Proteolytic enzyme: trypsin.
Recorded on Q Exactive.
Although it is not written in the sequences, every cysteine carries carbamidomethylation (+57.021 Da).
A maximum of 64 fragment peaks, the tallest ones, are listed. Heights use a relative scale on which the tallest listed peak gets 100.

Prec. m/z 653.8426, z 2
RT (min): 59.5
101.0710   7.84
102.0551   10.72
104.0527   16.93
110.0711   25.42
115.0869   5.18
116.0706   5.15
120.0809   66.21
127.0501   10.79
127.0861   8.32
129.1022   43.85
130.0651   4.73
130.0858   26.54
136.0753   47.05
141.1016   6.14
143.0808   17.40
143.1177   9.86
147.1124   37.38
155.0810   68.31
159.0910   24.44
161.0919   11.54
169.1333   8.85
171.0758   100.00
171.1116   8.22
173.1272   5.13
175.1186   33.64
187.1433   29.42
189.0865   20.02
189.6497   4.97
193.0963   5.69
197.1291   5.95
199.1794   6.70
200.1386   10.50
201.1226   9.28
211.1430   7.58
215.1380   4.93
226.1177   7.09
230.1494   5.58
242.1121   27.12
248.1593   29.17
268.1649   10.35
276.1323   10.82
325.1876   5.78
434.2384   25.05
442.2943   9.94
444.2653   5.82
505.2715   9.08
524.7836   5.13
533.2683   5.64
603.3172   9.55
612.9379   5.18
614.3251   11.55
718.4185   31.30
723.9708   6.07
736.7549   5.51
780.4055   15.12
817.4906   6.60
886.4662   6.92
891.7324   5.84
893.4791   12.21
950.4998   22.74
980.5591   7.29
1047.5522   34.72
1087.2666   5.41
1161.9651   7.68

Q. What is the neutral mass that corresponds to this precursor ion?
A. 1305.671 Da [(m/z − 1.00728) × 2].

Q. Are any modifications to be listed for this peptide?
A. Modifications to report: none.

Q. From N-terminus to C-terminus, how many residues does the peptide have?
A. The peptide has 13 residues.

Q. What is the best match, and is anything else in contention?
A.
* TSAPGLGFAAWTK [0.99]

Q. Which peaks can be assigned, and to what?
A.
115.0869	AA-CO internal
120.0809	immonium F
127.0861	PG-CO internal
129.1022	y1-H2O
130.0858	y1-NH3
143.0808	AA internal
143.1177	GL-CO internal
147.1124	y1
155.0810	PG internal
159.0910	immonium W
161.0919	a2
171.0758	b2-H2O
171.1116	GL internal
189.0865	b2
226.1177	APG internal
230.1494	y2-H2O
242.1121	b3-H2O
248.1593	y2
268.1649	PGL internal
276.1323	GFA internal
325.1876	PGLG internal
434.2384	y3
505.2715	y4
603.3172	y12++
780.4055	y7
893.4791	y8
950.4998	y9
1047.5522	y10